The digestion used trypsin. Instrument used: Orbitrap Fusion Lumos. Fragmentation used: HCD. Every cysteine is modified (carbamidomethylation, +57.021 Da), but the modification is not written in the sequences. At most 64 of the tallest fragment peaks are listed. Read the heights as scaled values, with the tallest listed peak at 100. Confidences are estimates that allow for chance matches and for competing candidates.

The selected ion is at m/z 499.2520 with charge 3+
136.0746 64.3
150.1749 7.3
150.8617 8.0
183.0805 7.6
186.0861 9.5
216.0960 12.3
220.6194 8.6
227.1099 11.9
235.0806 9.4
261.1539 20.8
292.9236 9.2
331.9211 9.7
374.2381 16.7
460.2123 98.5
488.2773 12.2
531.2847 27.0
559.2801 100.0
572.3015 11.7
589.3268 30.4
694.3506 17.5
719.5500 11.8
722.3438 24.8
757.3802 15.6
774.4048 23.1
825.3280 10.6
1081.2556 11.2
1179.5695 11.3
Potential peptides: {"RSSEVYGQTNIGGK": 0.99}
Theoretical neutral mass: 1494.7427 Da | Intensity explained: 83% | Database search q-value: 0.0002 | Neutral mass: 1494.734 Da
Peak annotations: y3 = 261.1539 | y4 = 374.2381 | y5 = 488.2773 | y6 = 589.3268 | y8 = 774.4048 | b4 = 460.2123 | b5 = 559.2801 | b6 = 722.3438 | y6-NH3 = 572.3015 | y8-NH3 = 757.3802 | b2-NH3 = 227.1099 | a5 = 531.2847 | a6 = 694.3506 | internal GQ = 186.0861 | internal TN = 216.0960 | immonium Y = 136.0746